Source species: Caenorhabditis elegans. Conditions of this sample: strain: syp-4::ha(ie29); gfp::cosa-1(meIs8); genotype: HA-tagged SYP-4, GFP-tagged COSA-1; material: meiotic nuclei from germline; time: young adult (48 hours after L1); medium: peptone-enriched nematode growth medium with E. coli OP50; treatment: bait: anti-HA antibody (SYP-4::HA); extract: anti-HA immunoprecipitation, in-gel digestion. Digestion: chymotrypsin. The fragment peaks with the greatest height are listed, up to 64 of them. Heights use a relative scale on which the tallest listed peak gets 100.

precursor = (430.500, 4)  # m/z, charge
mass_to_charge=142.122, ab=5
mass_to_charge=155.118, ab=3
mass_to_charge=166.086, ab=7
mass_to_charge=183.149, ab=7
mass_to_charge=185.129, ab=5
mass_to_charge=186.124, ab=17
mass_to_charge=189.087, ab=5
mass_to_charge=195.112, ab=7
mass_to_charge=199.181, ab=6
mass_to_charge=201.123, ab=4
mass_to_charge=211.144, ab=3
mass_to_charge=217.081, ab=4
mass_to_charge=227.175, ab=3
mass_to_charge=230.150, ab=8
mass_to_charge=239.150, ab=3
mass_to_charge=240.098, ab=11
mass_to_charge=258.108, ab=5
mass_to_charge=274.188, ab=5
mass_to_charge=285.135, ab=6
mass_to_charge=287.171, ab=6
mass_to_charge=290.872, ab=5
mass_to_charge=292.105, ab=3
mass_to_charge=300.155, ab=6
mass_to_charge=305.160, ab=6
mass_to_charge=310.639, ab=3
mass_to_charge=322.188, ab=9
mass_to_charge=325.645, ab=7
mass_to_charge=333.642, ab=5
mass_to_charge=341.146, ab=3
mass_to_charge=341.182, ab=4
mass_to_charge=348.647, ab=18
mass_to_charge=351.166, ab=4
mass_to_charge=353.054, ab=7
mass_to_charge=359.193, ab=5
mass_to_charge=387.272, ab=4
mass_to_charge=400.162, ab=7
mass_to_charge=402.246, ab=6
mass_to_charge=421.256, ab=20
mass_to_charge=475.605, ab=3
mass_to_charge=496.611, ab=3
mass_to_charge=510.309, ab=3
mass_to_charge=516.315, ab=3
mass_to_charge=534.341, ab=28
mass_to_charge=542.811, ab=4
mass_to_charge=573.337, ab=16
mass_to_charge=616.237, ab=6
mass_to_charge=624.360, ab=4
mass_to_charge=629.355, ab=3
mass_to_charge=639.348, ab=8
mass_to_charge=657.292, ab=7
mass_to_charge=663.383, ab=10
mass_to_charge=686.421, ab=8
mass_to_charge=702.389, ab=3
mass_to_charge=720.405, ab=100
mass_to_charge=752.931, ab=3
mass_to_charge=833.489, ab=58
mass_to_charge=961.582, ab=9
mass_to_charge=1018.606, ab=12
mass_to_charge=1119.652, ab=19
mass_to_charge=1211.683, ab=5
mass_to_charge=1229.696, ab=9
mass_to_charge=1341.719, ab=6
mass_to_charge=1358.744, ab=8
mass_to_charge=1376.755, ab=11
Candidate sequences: {"LTKEQTGKLGELVRF": "near certain, 99%"}
Molecular formula: C77H131N21O23
Cleavages seen: 13 of 14
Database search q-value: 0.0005
Protein: Histidine--tRNA ligase (hars-1, P34183)
Protein positions: 266-280
Precursor neutral mass: 1717.971 Da
Order not fixed by the main ion series: L1-T2
Peak identities:
y(1)	166.086
int. GK	186.124
int. TK	230.150
int. EQ-H2O	240.098
int. EQ	258.108
int. TGK	287.171
int. LGE	300.155
y(2)-NH3	305.160
y(2)	322.188
int. TKE-H2O	341.182
int. TKE	359.193
y(3)	421.256
y(4)	534.341
y(11)(2+)	624.360
y(5)	663.383
y(6)-H2O	702.389
y(6)	720.405
y(13)(2+)	752.931
y(7)	833.489
y(8)	961.582
y(9)	1018.606
y(10)	1119.652
y(11)-H2O	1229.696
y(12)-H2O	1358.744
y(12)	1376.755